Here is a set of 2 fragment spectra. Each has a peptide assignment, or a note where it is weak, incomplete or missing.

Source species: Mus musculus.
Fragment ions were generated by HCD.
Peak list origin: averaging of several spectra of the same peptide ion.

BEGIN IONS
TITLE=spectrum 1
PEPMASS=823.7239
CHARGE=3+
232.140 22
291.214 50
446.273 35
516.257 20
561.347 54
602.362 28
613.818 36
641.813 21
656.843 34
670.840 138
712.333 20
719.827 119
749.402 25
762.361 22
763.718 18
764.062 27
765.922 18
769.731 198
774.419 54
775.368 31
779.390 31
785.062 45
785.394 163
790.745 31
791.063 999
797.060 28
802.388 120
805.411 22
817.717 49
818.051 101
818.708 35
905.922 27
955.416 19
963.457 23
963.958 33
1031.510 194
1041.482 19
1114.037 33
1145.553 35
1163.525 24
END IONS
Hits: {"[iTRAQ4plex]-STIGVM[Oxidation]VTAS[Phospho]HNPEEDNGVK[iTRAQ4plex]": "60%", "[iTRAQ4plex]-STIGVM[Oxidation]VT[Phospho]ASHNPEEDNGVK[iTRAQ4plex]": "35%"}
Positional isomers that this scan does not fully resolve.
What each peak is (top candidate):
b1 232.140
y1 291.214
b3 446.273
y8 2+ 516.257
y4 561.347
b5 602.362
b11-H3PO4 2+ 613.818
y10 2+ 641.813
b12-H3PO4 2+ 670.840
b12 2+ 719.827
b6 749.402
y13-H3PO4 2+ 762.361
precursor-H3PO4 3+ 791.063
precursor-CH4SO 3+ 802.388
y6 805.411
precursor-H2O 3+ 817.717
precursor-NH3 3+ 818.051
b16-H3PO4 2+ 905.922
y17-H3PO4 2+ 963.457
y17-H3PO4 2+ 13C 963.958
y8 1031.510
y9 1145.553

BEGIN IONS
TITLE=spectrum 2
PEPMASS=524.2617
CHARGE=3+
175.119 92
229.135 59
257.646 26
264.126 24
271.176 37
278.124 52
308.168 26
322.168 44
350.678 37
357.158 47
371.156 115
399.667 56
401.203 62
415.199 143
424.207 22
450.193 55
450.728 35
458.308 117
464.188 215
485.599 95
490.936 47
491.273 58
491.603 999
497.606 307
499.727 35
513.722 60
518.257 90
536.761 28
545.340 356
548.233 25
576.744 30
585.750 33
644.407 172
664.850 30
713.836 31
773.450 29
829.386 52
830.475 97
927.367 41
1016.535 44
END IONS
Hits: {"[iTRAQ4plex]-SRS[Phospho]GEGEVSGLLR": "60%", "[iTRAQ4plex]-S[Phospho]RSGEGEVSGLLR": "40%"}
Positional isomers that this scan does not fully resolve.
What each peak is (top candidate):
y1 175.119
b3-H3PO4 2+ 229.135
b4-H3PO4 2+ 257.646
y2-NH3 271.176
b3 2+ 278.124
b5-H3PO4 2+ 322.168
b6-H3PO4 2+ 350.678
b5 2+ 371.156
b6 2+ 399.667
b7-H3PO4 2+ 415.199
y4 458.308
b7 2+ 464.188
precursor-H3PO4 3+ 491.603
b8 2+ 513.722
precursor-H2O 3+ 518.257
b10-H3PO4 2+ 536.761
y5 545.340
b9-H2O 2+ 548.233
b10-H2O 2+ 576.744
b10 2+ 585.750
y6 644.407
y7 773.450
b7-H3PO4 829.386
y8 830.475
b7 927.367
y10 1016.535